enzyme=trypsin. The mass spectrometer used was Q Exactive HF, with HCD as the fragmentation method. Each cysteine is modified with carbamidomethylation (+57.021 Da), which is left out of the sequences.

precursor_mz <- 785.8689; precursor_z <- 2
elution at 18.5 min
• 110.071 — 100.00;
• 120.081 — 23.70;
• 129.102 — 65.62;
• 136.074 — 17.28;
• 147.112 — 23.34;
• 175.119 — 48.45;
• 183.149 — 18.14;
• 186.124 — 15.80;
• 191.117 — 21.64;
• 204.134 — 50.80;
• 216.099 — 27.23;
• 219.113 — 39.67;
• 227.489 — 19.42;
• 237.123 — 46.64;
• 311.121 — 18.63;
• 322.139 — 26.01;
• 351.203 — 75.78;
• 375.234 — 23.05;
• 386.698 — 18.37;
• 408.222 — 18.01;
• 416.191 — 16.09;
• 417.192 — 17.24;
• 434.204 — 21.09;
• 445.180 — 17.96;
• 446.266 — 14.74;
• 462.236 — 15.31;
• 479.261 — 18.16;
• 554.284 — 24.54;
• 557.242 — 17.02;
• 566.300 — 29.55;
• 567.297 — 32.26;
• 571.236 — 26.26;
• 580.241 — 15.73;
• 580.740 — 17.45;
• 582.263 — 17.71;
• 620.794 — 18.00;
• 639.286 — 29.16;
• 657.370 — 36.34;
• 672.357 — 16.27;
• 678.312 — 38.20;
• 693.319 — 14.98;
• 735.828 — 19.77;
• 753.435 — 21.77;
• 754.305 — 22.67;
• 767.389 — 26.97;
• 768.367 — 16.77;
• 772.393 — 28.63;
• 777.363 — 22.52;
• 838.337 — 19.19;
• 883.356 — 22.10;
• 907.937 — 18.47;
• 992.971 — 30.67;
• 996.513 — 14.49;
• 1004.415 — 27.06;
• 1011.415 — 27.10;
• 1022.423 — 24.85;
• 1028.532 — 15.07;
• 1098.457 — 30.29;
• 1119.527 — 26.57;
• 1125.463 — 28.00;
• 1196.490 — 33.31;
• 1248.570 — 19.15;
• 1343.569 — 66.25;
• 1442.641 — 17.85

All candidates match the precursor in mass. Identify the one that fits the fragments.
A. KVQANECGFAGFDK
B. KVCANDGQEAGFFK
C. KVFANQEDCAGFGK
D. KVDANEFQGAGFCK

C, i.e. KVFANQEDCAGFGK. Matching the b and y ions to the spectrum gives 3 for A, 4 for B, 15 for C and 5 for D.

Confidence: almost certain, 99%
Ion assignments:
147.112: y1
204.134: y2
351.203: y3
408.222: y4
479.261: y5
639.286: y6
754.305: y7
883.356: y8
1011.415: y9
1125.463: y10
1196.490: y11
1343.569: y12
1442.641: y13
375.234: b3
582.263: b10²⁺
129.102: y1-H2O
186.124: y2-H2O
462.236: y5-NH3
777.363: precursor-NH3²⁺
120.081: immonium F